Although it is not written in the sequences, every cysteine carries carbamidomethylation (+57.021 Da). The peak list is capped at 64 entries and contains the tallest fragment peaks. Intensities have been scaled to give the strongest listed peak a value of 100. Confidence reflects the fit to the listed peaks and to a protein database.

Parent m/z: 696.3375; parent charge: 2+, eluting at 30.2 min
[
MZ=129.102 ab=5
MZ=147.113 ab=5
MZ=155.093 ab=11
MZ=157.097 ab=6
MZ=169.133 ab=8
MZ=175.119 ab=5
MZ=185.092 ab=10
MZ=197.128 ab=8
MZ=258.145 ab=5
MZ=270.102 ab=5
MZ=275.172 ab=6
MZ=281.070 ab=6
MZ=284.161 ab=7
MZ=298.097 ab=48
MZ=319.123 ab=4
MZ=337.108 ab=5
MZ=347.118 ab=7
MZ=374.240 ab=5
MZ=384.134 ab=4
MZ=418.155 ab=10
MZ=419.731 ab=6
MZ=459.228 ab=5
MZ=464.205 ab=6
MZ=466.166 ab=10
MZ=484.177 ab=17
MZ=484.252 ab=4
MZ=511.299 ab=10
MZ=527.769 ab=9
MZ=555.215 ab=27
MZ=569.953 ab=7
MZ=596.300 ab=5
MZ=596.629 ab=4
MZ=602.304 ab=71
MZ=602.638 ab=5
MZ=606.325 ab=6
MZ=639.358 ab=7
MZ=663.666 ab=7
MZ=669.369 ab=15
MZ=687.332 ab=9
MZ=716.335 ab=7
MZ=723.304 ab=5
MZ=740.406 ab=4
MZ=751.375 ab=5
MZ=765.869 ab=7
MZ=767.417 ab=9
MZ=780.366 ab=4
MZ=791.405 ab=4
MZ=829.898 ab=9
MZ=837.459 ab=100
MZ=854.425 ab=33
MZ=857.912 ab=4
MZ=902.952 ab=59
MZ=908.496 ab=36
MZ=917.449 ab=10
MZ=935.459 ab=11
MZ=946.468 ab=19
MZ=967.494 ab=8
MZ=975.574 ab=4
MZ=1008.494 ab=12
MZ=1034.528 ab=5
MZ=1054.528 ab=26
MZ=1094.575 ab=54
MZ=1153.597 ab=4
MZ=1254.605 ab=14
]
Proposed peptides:
#1 HCWAPAPAPASAR	very high, 99%
Chemical formula: C61H90N20O16S; Bonds covered: 7 of 12; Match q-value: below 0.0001; Organism: Cricetulus griseus; Neutral mass: 1390.660 Da; Order not shown by the fragments: P7-A12
What each peak is:
m/z 175.119: y1+ +R
m/z 669.369: y7+
m/z 740.406: y8+ +A
m/z 837.459: y9+ +P
m/z 908.496: y10+ +A
m/z 1094.575: y11+ +W
m/z 1254.605: y12+ +C
m/z 298.097: b2+ +HC
m/z 484.177: b3+ +W
m/z 555.215: b4+ +A
m/z 723.304: b6+ +PA
m/z 484.252: y5-NH3+
m/z 466.166: b3-H2O+
m/z 270.102: a2+
m/z 687.332: prec-H2O++
m/z 319.123: internal CW-CO
m/z 347.118: internal CW
m/z 418.155: internal CWA
Probable co-eluting peptide: VPSPPQGQGSVSEAQQHVQK/3 at m/z 696.69, with y1+ 147.113, b2+ 197.128, y2+ 275.172, b3+ 284.161, y3+ 374.240, y4+ 511.299, b6+ 606.325, y5+ 639.358, y6+ 767.417, b8+ 791.405, b10+ 935.459, y8+ 967.494, b11+ 1034.528, y9+ 1054.528, y10+ 1153.597

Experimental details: Sample organism: Cricetulus griseus. Sample details: strain: CHO-K1GS (non-antibody producing); material: cell pellet; medium: CD FortiCHO with 4 mM L-glutamine; treatment: cycloheximide before harvest; dose: 100 µg/ml for 5 min; time: 96 h (exponential phase). Digestion of the proteins employed trypsin. Setup: Orbitrap Eclipse, HCD.